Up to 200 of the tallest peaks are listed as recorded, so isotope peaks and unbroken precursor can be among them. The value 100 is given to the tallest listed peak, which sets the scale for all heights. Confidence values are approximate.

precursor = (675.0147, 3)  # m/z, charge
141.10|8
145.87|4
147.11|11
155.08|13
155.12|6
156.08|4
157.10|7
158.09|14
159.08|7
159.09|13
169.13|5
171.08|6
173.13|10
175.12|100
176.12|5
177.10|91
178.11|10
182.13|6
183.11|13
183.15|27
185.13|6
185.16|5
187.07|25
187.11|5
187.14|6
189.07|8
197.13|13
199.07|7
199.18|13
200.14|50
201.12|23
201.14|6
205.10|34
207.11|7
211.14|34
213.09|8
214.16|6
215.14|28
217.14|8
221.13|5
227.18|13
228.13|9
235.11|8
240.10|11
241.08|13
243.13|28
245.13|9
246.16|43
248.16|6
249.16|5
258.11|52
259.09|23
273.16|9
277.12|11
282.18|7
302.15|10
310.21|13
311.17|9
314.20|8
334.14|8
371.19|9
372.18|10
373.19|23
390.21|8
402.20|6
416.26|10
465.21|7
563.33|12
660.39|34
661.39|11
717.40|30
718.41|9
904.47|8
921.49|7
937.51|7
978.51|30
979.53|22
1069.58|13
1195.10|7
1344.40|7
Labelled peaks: y1-NH3 158.09, y1 175.12, y1 13C 176.12, a2 177.10, a2 13C 178.11, b2 205.10, int(FGP) 302.15, b3 334.14, int(LEQ) 371.19, int(EEL) 372.18, int(PFQ) 373.19, y3 416.26, y4 563.33, y5 660.39, y5 13C 661.39, y6 717.40, y6 13C 718.41, y8-NH3 904.47, y8 921.49, y9 978.51, y9 13C 979.53
Leading candidate: GFEELLEQVGGFGPFQLR
P(correct): 99%
Elemental formula: C94H139N23O27 | Monoisotopic mass: 2022.0211 Da | Precursor error: +0.6 ppm | Backbone bonds with an ion: 9 of 17 | From protein: Solute carrier family 22 member 7 (SLC22A7, Q9Y694) | Position in protein: 2-19 | Organism: Homo sapiens | Measured neutral mass: 2022.022 Da | Order taken from the database: G1-F2, E4-V9, G11-F12, Q16-L17

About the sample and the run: The sample comes from Homo sapiens. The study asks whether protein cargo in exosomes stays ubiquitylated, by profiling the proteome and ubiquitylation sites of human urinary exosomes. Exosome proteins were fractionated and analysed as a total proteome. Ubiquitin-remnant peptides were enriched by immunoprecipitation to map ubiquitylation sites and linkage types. Sample details: material: urinary exosomes. Proteolysis was carried out with trypsin. Frag. method: HCD.